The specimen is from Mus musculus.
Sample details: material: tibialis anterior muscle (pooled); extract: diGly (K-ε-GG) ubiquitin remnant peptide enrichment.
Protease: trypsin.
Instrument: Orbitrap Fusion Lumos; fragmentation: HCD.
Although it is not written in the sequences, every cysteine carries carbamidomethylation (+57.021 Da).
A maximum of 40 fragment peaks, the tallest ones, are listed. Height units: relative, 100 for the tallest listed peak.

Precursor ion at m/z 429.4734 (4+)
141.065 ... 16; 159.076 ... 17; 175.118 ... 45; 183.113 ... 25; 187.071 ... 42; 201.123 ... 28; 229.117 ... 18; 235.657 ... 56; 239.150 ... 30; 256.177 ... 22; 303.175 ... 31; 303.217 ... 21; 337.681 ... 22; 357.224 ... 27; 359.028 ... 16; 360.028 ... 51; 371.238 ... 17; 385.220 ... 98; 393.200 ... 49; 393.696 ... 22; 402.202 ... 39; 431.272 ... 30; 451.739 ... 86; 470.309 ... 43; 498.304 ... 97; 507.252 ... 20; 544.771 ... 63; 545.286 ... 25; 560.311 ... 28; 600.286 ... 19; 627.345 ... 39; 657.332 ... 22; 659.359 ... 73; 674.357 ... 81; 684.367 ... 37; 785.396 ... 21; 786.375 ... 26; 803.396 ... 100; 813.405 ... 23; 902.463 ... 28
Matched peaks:
y1 175.118
y2 303.217
y3 431.272
y4 560.311
y5 674.357
y5^2 337.681
y6 803.396
y6^2 402.202
y7 902.463
y7^2 451.739
y9^2 544.771
b2 256.177
b3 385.220
b4 498.304
b5 627.345
b6 684.367
b7 813.405
y5-NH3 657.332
y6-H2O 785.396
y6-NH3 786.375
y6-H2O^2 393.200
y6-NH3^2 393.696
y8-H2O^2 507.252
y10-H2O^2 600.286
b2-NH3 239.150
a3 357.224
a4 470.309
int EG-CO 159.076
int EG 187.071
int EV-CO 201.123
int EV 229.117
Peptide call: VRELEGEVENEQKR
Certainty: 99%
Runners-up: none close
Modified residues: none
Calculated mass: 1713.8646 Da
Explained intensity: 80%
Backbone bonds with an ion: 12 of 13
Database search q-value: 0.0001